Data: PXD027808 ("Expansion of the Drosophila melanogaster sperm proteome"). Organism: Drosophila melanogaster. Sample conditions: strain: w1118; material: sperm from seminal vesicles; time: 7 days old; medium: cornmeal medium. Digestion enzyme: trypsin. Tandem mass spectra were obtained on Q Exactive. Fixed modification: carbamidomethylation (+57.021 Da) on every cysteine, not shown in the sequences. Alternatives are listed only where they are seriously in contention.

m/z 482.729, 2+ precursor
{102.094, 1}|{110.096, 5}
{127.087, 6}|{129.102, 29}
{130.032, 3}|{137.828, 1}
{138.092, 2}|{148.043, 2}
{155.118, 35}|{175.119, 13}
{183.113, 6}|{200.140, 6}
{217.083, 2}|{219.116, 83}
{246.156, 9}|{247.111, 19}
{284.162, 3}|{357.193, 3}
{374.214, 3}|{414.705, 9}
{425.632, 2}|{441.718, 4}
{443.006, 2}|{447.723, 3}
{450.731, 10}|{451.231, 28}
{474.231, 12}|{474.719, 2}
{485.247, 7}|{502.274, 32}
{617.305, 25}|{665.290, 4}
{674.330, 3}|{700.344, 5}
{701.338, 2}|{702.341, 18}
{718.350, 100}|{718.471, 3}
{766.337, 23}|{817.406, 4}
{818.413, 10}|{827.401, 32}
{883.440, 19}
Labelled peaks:
- 175.119: y1
- 183.113: b2-CH4SO
- 217.083: int(TD)
- 219.116: a2
- 246.156: y2
- 247.111: b2
- 284.162: b3-CH4SO
- 374.214: y3
- 450.731: p-CH4SO++
- 485.247: y4-NH3
- 502.274: y4
- 617.305: y5
- 700.344: y6-H2O
- 718.350: y6
Likeliest peptide: M[Oxidation]VTDQQAR
How sure: near certain, 99%
Elemental formula: C37H65N13O15S | Calculated mass: 963.4444 Da | Intensity explained: 54% | Backbone bonds with an ion: 6 of 7 | From protein: Dynein axonemal heavy chain 7 (Dhc36C, A0A6H2EJG3) | Residues: 564-571 | Organism: Drosophila melanogaster